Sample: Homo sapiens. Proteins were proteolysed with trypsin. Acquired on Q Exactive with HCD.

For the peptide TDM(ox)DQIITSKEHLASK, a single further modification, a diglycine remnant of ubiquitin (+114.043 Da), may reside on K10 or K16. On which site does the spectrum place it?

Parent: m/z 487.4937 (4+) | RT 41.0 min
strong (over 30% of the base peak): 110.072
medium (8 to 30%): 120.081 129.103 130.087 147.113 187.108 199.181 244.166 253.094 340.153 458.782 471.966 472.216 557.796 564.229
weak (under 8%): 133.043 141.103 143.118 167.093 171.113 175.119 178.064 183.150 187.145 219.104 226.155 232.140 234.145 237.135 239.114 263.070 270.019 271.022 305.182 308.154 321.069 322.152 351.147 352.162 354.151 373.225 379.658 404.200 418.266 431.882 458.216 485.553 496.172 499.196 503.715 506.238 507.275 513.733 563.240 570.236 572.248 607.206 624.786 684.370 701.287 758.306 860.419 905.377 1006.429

site: K10 | peptide: TDM(ox)DQIITSK(gg)EHLASK. Ion(s) y1 at 147.113, y2 at 234.145 and y6 at 684.370: match for K10, no match for K16.

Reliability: secure
Marked peaks:
- 110.072: immonium H
- 129.103: y1-H2O
- 130.087: y1-NH3
- 147.113: y1
- 234.145: y2
- 305.182: y3
- 418.266: y4
- 507.275: y8 2+
- 557.796: y9 2+
- 607.206: b5
- 684.370: y6
Apparently also in the isolation window: HDVM(ox)AHVHTFGHC(cam)C(cam)PK (4+, m/z 487.97): y2 244.166, b2 253.094, b3 352.162, y3 404.200, b4 499.196, y4 564.229, b5 570.236, y5 701.287, y6 758.306, y7 905.377, y8 1006.429